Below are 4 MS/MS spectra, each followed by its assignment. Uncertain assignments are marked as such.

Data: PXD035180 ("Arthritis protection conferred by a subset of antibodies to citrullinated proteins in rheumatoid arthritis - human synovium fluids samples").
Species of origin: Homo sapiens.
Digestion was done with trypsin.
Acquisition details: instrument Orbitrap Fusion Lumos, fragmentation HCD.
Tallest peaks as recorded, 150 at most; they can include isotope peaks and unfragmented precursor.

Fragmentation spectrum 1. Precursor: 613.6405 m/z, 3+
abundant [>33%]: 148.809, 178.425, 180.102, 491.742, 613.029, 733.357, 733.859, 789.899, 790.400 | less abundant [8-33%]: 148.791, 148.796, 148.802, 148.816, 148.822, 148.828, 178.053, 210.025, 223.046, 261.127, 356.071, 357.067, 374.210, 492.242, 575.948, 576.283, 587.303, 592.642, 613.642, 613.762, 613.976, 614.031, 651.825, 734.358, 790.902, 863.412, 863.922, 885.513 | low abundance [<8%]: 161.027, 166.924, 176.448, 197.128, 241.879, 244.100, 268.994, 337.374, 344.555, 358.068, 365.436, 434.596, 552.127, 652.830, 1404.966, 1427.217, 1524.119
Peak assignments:
ion	m/z
y11^2+	587.30
y12^2+	651.83
y13^2+	733.36
y14^2+	789.90
y15^2+	863.41
y15^3+	575.95
b2	261.13
b3	374.21
b2-CH4SO	197.13
prec^3+	613.64
y15^3+ 13C	576.28
prec^3+ 13C	613.98
y13^2+ 13C	733.86
y13^2+ 13C2	734.36
y14^2+ 13C	790.40
y14^2+ 13C2	790.90
Putative peptide: LM[Oxidation]IYEVSN[Deamidated]RPSGVSNR (55%) / LM[Oxidation]IYEVSNRPSGVSN[Deamidated]R (25%)
The peaks do not settle the modification site.

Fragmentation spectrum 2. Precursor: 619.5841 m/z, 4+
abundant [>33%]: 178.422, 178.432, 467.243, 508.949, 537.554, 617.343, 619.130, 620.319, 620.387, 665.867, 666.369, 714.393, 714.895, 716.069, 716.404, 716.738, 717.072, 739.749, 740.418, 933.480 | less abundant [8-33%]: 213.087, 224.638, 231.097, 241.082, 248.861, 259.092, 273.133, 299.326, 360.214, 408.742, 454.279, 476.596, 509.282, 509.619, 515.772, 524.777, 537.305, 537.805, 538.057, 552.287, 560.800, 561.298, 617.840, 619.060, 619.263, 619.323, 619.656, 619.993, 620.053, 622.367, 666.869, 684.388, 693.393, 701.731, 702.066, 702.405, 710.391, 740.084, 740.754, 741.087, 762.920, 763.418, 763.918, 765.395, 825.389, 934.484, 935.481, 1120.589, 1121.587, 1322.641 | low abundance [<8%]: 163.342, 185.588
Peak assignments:
ion	m/z
y11	1120.59
y11^2+	560.80
y12^2+	617.34
y13^2+	665.87
y14^2+	714.39
y14^3+	476.60
y15^2+	762.92
y15^3+	508.95
y21^3+	716.07
y21^4+	537.31
y22^3+	739.75
b2	259.09
b10^2+	524.78
y4-NH3	454.28
y11-NH3^2+	552.29
b2-H2O	241.08
b7-H2O	765.40
b9-H2O	933.48
b9-H2O^2+	467.24
b10-H2O^2+	515.77
a2	231.10
int(PSLRPA)	622.37
y15^3+ 13C	509.28
y15^3+ 13C2	509.62
y21^4+ 13C	537.55
y21^4+ 13C2	537.81
y21^4+ 13C3	538.06
y11^2+ 13C	561.30
y12^2+ 13C	617.84
y13^2+ 13C	666.37
y13^2+ 13C2	666.87
y14^2+ 13C	714.90
y21^3+ 13C	716.40
y21^3+ 13C2	716.74
y21^3+ 13C3	717.07
y22^3+ 13C	740.08
y22^3+ 13C2	740.42
y22^3+ 13C3	740.75
y15^2+ 13C	763.42
y15^2+ 13C2	763.92
b9-H2O 13C	934.48
b9-H2O 13C2	935.48
y11 13C	1121.59
Putative peptide: EEAPSLRPAPPPISGGGYR[Deamidated]ARPAK (25%) / EEAPSLRPAPPPISGGGYRAR[Deamidated]PAK (10%)
The peaks do not settle the modification site.

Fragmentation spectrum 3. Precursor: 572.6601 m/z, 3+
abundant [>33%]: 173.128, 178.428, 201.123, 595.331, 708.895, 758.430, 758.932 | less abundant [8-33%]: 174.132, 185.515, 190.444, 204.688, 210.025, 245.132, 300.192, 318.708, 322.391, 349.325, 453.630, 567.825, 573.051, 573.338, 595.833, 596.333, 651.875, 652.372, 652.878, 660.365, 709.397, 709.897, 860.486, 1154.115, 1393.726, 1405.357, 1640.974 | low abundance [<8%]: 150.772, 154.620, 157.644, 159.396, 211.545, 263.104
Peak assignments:
ion	m/z
y6	660.37
y8	860.49
y12^2+	595.33
y13^2+	651.88
y14^2+	708.90
y15^2+	758.43
b2	201.12
b3	300.19
a2	173.13
a2 13C	174.13
y12^2+ 13C	595.83
y12^2+ 13C2	596.33
y13^2+ 13C	652.37
y13^2+ 13C2	652.88
y14^2+ 13C	709.40
y14^2+ 13C2	709.90
y15^2+ 13C	758.93
Putative peptide: SLVNLGGSKSIS[Formyl]ISVAR (20%) / SLVNLGGSKSISIS[Formyl]VAR (20%)
The peaks do not settle the modification site.

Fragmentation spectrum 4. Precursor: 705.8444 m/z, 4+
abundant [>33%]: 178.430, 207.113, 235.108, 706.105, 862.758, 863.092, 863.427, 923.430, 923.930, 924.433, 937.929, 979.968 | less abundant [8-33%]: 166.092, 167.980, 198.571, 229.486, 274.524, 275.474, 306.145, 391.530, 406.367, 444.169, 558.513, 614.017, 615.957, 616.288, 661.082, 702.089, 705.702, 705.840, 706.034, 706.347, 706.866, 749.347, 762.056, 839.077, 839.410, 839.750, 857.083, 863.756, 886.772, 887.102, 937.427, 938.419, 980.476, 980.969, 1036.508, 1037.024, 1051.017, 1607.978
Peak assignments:
ion	m/z
y16^2+	923.43
y16^3+	615.96
y17^2+	979.97
y18^2+	1036.51
y22^3+	839.08
y23^3+	862.76
b2	235.11
b3	306.15
b7	749.35
a2	207.11
prec^4+	705.84
y16^3+ 13C	616.29
y22^3+ 13C	839.41
y22^3+ 13C2	839.75
y23^3+ 13C	863.09
y23^3+ 13C2	863.43
y23^3+ 13C3	863.76
y16^2+ 13C	923.93
y16^2+ 13C2	924.43
y17^2+ 13C	980.48
Putative peptide: YAATS[Formyl]QVLLPSKDVM[Oxidation]QGTDEHVVC[Carbamidomethyl]K (25%) / YAAT[Formyl]SQVLLPSKDVM[Oxidation]QGTDEHVVC[Carbamidomethyl]K (15%)
The peaks do not settle the modification site.